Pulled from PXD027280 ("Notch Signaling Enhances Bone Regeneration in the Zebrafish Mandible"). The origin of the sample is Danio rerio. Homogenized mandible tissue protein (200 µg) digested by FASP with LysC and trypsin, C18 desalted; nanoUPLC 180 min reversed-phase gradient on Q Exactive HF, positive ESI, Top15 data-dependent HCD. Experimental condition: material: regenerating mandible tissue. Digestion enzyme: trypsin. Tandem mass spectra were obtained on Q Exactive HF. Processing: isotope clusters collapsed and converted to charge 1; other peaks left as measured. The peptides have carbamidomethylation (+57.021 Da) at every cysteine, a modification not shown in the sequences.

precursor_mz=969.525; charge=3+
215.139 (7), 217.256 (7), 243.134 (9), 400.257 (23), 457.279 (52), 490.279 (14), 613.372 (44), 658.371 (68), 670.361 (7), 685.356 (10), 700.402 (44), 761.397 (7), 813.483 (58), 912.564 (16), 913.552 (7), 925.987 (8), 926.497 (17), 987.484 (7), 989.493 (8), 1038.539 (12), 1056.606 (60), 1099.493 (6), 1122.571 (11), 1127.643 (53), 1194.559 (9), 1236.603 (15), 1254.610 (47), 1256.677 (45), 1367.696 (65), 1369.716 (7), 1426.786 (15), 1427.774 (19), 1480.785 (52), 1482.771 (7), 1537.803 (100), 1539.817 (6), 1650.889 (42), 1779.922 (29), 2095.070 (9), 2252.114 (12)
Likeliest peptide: RGLYPAPPGESEILGLEASGVISGVGPGVK
Estimated probability: 0.99
Lower-ranked matches: none close
Chemical formula: C130H212N34O41 | Calculated monoisotopic mass: 2905.5549 Da | Bonds covered: 16 of 29 | Source protein: Quinone oxidoreductase PIG3 isoform X1 (tp53i3, A0AC58HQE6) | Species: Danio rerio
Annotation:
m/z 1537.803: b15+
m/z 658.371: b6+
m/z 1367.696: b13+
m/z 1056.606: y12+
m/z 813.483: y9+
m/z 1127.643: y13+
m/z 1480.785: b14+
m/z 457.279: y5+
m/z 1254.610: b12+
m/z 1256.677: y14+
m/z 700.402: y8+
m/z 613.372: y7+
m/z 1650.889: b16+
m/z 1779.922: b17+
m/z 400.257: y4+
m/z 926.497: b18++ 13C
m/z 912.564: y10+
m/z 1236.603: b12-H2O+
m/z 1426.786: y16+
m/z 490.279: b4+
m/z 1038.539: b10+
m/z 243.134: internal EI
m/z 925.987: b18++
m/z 989.493: b20-NH3++
m/z 215.139: internal EI-CO